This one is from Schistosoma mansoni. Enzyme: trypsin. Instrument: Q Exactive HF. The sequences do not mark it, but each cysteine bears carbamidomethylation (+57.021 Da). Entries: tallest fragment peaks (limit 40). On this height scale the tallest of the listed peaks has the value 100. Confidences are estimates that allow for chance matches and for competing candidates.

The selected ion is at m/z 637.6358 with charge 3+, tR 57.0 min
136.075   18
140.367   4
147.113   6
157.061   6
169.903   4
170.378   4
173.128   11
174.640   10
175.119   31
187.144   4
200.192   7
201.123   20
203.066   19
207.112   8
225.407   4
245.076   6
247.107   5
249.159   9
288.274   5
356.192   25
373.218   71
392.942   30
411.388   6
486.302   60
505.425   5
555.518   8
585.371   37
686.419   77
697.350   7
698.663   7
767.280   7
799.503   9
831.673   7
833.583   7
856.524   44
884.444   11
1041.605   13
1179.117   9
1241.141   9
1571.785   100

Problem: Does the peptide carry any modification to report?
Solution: No modification to report.

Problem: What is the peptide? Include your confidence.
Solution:
1) SDEGSSFCNAGLTVIPTR | 99%

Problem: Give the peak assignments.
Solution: 686.42: y6, 373.22: y3, 486.30: y4, 856.52: y8, 585.37: y5, 175.12: y1, 356.19: y3-NH3, 201.12: internal TV, 203.07: b2, 1041.61: y10, 173.13: internal TV-CO, 799.50: y7, 245.08: internal DE